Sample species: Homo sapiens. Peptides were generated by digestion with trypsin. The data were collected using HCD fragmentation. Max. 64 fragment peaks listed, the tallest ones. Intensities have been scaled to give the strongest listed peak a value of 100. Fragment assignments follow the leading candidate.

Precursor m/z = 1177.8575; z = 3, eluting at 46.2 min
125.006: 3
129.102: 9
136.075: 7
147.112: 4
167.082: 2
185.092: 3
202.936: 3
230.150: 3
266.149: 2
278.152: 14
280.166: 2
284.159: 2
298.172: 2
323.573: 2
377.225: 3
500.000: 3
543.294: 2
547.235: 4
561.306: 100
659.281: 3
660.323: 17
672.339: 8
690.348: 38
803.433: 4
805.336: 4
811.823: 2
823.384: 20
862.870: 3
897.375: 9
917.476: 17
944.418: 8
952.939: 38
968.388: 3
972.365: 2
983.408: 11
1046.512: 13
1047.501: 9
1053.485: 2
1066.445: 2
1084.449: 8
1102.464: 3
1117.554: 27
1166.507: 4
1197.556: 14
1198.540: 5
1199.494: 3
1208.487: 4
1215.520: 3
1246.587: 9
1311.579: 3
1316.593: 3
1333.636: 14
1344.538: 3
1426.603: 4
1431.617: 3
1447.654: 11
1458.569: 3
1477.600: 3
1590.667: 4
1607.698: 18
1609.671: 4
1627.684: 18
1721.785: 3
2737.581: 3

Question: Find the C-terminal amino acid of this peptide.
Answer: Lysine, symbol K.

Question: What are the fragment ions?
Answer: 147.112 = y1 +K, 278.152 = y2 +M, 377.225 = y3 +V, 561.306 = y5 +PS, 690.348 = y6 +E, 803.433 = y7 +I, 917.476 = y8 +N, 1046.512 = y9 +E, 1117.554 = y10 +A, 1246.587 = y11 +E, 1333.636 = y12 +S, 1447.654 = y13 +N, 1607.698 = y14 +C[Carbamidomethyl], 952.939 = y17(2+) +PSL, 1053.485 = y19(2+) +SN, 230.150 = b2 +TK, 547.235 = b5 +DSD, 660.323 = b6 +I, 823.384 = b7 +Y, 983.408 = b8 +C[Carbamidomethyl], 1084.449 = b9 +T, 1197.556 = b10 +L, 1311.579 = b11 +N, 1426.603 = b12 +D, 1627.684 = b14 +SN, 862.870 = b15(2+) +P, 129.102 = y1-H2O, 543.294 = y5-H2O, 672.339 = y6-H2O, 1316.593 = y12-NH3, 1590.667 = y14-NH3, 944.418 = y17-NH3(2+), 1102.464 = y20-NH3(2+), 1066.445 = b9-H2O, 1609.671 = b14-H2O, 805.336 = b14-H2O(2+), 897.375 = b16-H2O(2+), 1199.494 = b21-NH3(2+), 1477.600 = b26-NH3(2+), 167.082 = internal PS-H2O, 185.092 = internal PS, 266.149 = internal PSV-H2O, 284.159 = internal PSV, 659.281 = internal PSLC[Carbamidomethyl]NS, 136.075 = imm(Y)

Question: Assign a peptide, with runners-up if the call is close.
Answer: {"TKDSDIYC[Carbamidomethyl]TLNDSNPSLC[Carbamidomethyl]NSEAENIEPSVMK": "99%"}